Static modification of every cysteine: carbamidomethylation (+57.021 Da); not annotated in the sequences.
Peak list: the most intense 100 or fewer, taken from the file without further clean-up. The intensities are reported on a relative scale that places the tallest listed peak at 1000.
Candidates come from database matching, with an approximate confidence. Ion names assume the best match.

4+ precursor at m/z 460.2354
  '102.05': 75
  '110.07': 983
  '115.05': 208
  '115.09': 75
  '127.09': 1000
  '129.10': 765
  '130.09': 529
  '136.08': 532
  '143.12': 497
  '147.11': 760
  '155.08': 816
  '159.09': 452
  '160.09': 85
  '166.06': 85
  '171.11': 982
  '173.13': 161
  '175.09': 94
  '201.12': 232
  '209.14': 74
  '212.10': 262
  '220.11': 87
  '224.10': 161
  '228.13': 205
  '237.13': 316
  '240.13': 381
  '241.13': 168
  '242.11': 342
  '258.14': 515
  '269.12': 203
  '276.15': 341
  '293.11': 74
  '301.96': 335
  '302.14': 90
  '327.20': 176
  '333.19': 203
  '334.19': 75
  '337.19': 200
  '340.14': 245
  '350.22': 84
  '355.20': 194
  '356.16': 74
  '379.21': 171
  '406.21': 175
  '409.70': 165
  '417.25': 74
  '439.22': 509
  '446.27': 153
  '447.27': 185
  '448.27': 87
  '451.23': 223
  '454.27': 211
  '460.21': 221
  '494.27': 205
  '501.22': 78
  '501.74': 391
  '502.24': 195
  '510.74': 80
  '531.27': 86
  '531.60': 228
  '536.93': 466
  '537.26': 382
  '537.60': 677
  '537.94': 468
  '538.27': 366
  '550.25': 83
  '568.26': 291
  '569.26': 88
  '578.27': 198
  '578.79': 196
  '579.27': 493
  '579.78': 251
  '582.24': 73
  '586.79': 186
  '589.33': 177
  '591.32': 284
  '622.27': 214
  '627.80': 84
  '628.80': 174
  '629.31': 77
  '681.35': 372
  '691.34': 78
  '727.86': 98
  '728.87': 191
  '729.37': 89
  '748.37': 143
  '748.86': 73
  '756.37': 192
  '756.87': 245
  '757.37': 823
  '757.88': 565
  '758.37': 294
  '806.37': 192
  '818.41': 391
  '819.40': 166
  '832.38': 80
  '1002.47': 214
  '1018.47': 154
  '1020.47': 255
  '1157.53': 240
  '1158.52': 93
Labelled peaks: y1+ +K (147.11) | y2+ +E (276.15) | y3+ +Y (439.22) | y4+ +E (568.26) | y5+ +L (681.35) | y6+ +H (818.41) | y6++ (409.70) | y7+ +W[Oxidation] (1020.47) | y7++ (510.74) | y8+ +H (1157.53) | y8++ (579.27) | y9++ +V (628.80) | y11++ +SI (728.87) | y12++ +G (757.37) | y13+++ +P (537.60) | b2+ +LG (171.11) | b3+ +G (228.13) | y1-H2O+ (129.10) | y1-NH3+ (130.09) | y2-H2O+ (258.14) | y4-H2O+ (550.25) | y7-H2O+ (1002.47) | y7-H2O++ (501.74) | y12-H2O++ (748.37) | y12-NH3++ (748.86) | b6-H2O+ (451.23) | b13-H2O++ (691.34) | a2+ (143.12) | int. GG (115.05) | int. GP-CO (127.09) | int. GP (155.08) | int. SI-CO (173.13) | int. SI (201.12) | int. VH-CO (209.14) | int. GGP (212.10) | int. PGS-H2O (224.10) | int. VH (237.13) | int. PGS (242.11) | int. GGPG (269.12) | int. EY (293.11) | int. HW[Oxidation] (340.14) | int. IVH (350.22) | int. PGSI (355.20) | int. PGSIV (454.27) | int. PGSIVH (591.32) | immonium E (102.05) | immonium H (110.07) | immonium Y (136.08) | immonium W (159.09) | immonium W isotope (160.09) | y7-H2O++ isotope (502.24) | y13+++ isotope (537.94) | y13+++ 2nd isotope (538.27) | y4+ isotope (569.26) | y8++ isotope (579.78) | y9++ isotope (629.31) | y11++ isotope (729.37) | y12++ isotope (757.88) | y12++ 2nd isotope (758.37)
Top hit: LGGPGSIVHW[Oxidation]HLEYEK [good]
Modified residues: oxidation on W10 | Calculated mass: 1836.9159 Da | Error: -1.8 ppm | Share of listed intensity explained: 74% | Cleavages seen: 13 of 15 | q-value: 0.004 | Measured neutral mass: 1836.912 Da | Order not fixed by the main ion series: L1-G2, S6-I7

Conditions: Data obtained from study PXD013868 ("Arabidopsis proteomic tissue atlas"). The sample derives from Arabidopsis thaliana. Sample details: strain: Columbia-0; genotype: wild type. Peptides were generated by digestion with trypsin. Which instrument and fragmentation? Q Exactive HF and HCD.